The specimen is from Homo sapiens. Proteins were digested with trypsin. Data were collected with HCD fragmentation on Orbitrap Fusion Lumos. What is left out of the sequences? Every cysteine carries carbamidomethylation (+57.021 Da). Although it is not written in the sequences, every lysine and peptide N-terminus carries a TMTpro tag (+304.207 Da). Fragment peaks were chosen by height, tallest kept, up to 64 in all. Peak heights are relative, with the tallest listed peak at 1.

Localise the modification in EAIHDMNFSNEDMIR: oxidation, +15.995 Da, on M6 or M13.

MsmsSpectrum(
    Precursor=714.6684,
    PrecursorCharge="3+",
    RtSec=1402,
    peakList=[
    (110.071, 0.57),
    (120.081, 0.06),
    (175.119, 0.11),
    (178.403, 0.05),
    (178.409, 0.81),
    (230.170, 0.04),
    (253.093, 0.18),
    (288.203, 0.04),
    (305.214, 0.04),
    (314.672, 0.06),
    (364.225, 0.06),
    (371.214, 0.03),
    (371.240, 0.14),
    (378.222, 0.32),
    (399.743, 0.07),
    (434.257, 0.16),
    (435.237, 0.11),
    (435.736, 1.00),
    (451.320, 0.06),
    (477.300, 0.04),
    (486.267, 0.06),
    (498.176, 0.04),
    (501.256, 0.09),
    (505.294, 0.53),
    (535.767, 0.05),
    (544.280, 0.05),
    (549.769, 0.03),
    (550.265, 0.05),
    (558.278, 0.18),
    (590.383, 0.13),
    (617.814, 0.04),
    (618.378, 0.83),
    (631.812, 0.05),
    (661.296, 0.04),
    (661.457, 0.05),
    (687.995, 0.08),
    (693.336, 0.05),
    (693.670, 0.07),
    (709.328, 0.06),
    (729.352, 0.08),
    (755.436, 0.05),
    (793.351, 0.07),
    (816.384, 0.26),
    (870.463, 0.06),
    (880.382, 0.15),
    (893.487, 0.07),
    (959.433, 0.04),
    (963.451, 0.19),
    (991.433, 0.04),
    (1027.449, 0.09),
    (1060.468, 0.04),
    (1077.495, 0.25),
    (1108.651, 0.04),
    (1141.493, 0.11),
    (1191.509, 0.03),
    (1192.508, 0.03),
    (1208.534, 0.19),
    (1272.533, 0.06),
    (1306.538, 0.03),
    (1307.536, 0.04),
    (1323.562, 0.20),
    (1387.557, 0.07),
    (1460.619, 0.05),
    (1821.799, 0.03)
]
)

M13 fits b(7)²⁺ at 558.278, y(7) at 880.382 and y(9) at 1141.493; the alternative, M6, fails to. The modified site is M13, giving EAIHDMNFSNEDM[Oxidation]IR.

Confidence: 99%
Peak identities: 175.119 y(1); 288.203 y(2); 435.237 y(3); 550.265 y(4); 793.351 y(6); 880.382 y(7); 1027.449 y(8); 1141.493 y(9); 1272.533 y(10); 1387.557 y(11); 434.257 b(1); 505.294 b(2); 618.378 b(3); 755.436 b(4); 378.222 b(4)²⁺; 870.463 b(5); 435.736 b(5)²⁺; 501.256 b(6)²⁺; 558.278 b(7)²⁺; 631.812 b(8)²⁺; 371.240 y(3)-CH4SO; 486.267 y(4)-CH4SO; 661.296 y(5)-H2O; 729.352 y(6)-CH4SO; 816.384 y(7)-CH4SO; 963.451 y(8)-CH4SO; 1077.495 y(9)-CH4SO; 1208.534 y(10)-CH4SO; 1323.562 y(11)-CH4SO; 1460.619 y(12)-CH4SO; 549.769 b(7)-NH3²⁺; 477.300 a(2); 590.383 a(3); 693.336 p-CH4SO³⁺; 253.093 HD internal; 498.176 HDMN internal; 110.071 imm. H; 120.081 imm. F; 305.214 cleaved tag; 693.670 p-CH4SO³⁺+i